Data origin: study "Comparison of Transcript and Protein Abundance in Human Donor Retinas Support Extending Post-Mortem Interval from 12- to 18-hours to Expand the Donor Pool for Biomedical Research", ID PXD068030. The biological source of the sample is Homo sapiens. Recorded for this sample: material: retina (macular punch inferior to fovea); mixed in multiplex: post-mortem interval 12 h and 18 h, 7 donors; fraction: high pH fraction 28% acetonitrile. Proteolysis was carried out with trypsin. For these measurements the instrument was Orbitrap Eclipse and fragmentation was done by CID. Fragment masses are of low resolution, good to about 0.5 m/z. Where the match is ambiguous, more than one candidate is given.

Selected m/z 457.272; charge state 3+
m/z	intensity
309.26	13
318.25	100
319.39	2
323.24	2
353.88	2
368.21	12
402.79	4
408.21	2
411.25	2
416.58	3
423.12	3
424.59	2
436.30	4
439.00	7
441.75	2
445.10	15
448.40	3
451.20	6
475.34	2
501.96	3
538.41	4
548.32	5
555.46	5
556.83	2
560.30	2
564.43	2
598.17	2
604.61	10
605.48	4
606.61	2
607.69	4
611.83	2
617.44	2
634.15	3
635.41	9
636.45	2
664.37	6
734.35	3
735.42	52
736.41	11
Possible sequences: {"(+304.21)-MDLAPSK(+304.21)": "85%", "another sequence or form": "15%"}
Modifications: a TMTpro tag on the N-terminus and a TMTpro tag on K7
Elemental formula: C48[13C]14H106N10[15N]4O17S
Calculated monoisotopic mass: 1368.7932 Da
Explained intensity: 63%
Cleavages seen: 4 of 6
Precursor neutral mass: 1368.794 Da
Order not fixed by the main ion series: D2-L3, S6-K7
Matched peaks: y2+ (538.41), y3+ (635.41), y3++ (318.25), y4++ (353.88), b1+ (436.30), b3+ (664.37), b4+ (735.42), b4++ (368.21), b4+ isotope (736.41)